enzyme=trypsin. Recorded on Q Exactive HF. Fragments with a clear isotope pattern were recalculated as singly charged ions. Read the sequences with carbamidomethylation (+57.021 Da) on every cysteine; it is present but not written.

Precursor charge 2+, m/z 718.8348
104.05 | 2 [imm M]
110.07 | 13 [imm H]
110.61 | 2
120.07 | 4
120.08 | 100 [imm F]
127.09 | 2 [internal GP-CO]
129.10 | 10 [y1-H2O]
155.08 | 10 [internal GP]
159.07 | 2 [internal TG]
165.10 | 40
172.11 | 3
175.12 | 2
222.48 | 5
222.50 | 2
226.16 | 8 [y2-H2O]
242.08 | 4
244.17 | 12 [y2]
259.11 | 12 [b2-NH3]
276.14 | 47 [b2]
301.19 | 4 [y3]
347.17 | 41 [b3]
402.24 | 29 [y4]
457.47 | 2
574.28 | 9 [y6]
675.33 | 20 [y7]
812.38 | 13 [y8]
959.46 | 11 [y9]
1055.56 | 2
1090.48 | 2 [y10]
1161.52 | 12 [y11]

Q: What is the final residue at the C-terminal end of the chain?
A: The residue is lysine (K).

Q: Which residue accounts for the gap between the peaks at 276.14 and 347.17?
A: With a residue mass of 71.04, alanine (A) matches the gap of 71.03.

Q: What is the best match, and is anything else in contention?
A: FQAMFHTGDTGPK [0.99]

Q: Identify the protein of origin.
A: Major facilitator superfamily (MFS) profile domain-containing protein (SMACR_01480, A0A8S8ZND5), residues 101 to 113.

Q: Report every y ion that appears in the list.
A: y2, y3, y4, y6, y7, y8, y9, y10 and y11.

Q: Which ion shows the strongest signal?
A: The signal at m/z 120.08 is annotated imm F: the immonium ion of phenylalanine.

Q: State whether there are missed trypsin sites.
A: Zero missed sites.